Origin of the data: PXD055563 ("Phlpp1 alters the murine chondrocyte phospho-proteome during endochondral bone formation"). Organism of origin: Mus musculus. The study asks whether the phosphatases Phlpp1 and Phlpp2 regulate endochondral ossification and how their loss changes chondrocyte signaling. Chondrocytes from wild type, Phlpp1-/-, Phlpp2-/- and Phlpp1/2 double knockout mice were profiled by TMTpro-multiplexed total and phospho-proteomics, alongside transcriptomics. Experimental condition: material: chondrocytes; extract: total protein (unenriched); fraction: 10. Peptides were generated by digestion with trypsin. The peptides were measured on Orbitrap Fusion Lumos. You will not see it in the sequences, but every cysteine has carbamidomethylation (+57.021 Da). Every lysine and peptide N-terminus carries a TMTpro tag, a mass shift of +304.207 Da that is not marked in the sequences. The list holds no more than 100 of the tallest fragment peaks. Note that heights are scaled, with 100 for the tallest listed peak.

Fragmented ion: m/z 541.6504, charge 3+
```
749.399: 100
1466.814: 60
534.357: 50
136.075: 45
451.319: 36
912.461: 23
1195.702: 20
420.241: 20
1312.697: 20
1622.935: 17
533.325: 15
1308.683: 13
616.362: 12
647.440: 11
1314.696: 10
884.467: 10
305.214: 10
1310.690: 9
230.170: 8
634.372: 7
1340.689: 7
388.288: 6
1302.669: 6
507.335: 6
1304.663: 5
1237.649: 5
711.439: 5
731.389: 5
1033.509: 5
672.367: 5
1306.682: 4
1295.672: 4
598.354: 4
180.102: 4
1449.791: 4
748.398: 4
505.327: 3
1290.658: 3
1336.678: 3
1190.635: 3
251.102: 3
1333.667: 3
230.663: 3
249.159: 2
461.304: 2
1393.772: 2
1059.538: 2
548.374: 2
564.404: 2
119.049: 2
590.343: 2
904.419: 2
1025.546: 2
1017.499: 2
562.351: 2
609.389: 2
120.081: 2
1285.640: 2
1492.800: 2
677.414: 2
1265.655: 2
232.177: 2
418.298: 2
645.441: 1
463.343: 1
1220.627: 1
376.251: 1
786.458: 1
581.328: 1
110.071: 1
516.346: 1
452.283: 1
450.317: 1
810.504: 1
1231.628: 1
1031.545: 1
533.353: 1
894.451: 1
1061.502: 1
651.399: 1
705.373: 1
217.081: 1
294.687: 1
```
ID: unassigned